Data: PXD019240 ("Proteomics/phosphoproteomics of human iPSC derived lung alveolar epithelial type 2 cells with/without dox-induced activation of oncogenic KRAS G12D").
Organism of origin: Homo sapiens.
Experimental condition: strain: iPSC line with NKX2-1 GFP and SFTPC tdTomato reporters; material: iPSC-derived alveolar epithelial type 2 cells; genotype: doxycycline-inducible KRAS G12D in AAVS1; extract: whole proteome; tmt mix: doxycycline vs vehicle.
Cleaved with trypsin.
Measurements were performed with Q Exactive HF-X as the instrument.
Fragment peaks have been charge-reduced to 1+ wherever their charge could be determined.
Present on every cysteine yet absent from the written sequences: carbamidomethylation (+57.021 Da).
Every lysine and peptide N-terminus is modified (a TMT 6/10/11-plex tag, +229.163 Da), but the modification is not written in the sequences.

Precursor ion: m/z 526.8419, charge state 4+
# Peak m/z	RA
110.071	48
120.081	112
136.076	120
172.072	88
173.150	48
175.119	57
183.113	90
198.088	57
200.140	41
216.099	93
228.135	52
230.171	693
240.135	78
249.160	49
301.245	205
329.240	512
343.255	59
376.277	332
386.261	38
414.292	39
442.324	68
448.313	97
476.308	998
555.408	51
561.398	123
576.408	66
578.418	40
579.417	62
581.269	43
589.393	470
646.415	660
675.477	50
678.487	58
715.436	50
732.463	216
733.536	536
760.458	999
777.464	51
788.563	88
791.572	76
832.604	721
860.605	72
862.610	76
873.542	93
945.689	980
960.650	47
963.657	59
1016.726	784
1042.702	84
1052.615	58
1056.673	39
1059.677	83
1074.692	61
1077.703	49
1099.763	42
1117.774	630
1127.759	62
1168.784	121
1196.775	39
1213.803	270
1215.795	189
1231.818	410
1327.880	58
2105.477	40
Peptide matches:
1) VFIGNLNTALVKK (confidence 90%)
2) VFIGNLNTAIVKK (confidence 10%)
Mods: only the fixed ones; Formula: C90[13C]12H173N20[15N]3O23; Theoretical neutral mass: 2103.3388 Da; Error: -0.2 ppm; Observed mass: 2103.338 Da; Order not shown by the fragments: none
Peak annotations (best match):
mz,ion
376.277,y1 +K
733.536,y2 +K
832.604,y3 +V
945.689,y4 +L
1016.726,y5 +A
1117.774,y6 +T
1231.818,y7 +N
329.240,b1 +V
476.308,b2 +F
589.393,b3 +I
646.415,b4 +G
760.458,b5 +N
873.542,b6 +L
1099.763,y6-H2O
1213.803,y7-H2O
1327.880,y8-NH3
301.245,a1
448.313,a2
561.398,a3
732.463,a5
172.072,GN internal
198.088,NT-H2O internal
200.140,NL-CO internal
216.099,NT internal
228.135,NL internal
120.081,imm F
230.171,intact tag